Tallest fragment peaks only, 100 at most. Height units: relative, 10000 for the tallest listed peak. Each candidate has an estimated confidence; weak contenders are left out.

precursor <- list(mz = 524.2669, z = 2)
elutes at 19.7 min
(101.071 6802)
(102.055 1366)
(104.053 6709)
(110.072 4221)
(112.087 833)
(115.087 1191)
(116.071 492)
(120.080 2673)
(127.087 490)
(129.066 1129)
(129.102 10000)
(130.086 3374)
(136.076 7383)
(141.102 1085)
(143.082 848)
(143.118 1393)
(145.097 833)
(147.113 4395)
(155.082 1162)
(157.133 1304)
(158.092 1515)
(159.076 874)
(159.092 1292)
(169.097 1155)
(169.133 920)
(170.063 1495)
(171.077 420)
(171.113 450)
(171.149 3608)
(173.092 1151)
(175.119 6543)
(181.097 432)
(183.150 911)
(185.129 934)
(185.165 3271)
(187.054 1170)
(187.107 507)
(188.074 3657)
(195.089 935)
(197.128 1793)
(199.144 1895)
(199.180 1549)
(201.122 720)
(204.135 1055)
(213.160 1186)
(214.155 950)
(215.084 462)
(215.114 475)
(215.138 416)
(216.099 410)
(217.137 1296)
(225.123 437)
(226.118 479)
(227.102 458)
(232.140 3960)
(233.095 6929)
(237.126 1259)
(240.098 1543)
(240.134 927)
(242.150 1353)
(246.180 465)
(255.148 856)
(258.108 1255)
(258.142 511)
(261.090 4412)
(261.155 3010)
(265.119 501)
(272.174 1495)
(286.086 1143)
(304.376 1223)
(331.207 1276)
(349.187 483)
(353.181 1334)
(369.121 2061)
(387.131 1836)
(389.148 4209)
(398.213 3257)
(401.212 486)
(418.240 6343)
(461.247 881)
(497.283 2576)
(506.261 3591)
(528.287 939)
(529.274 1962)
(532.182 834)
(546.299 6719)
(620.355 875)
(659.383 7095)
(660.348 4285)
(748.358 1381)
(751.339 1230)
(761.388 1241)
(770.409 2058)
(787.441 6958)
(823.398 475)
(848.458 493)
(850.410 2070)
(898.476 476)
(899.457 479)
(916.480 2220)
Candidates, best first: unidentified
Precursor neutral mass: 1046.519 Da

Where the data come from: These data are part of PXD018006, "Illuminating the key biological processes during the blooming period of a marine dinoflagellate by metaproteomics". The sample was prepared from Prorocentrum donghaiense. Experimental condition: material: cells (field phytoplankton); setting: coastal sea, dinoflagellate bloom area; extract: tryptic peptides, high-pH reversed-phase fraction. Digest: trypsin. The mass spectrometer used was Q Exactive HF, with HCD as the fragmentation method.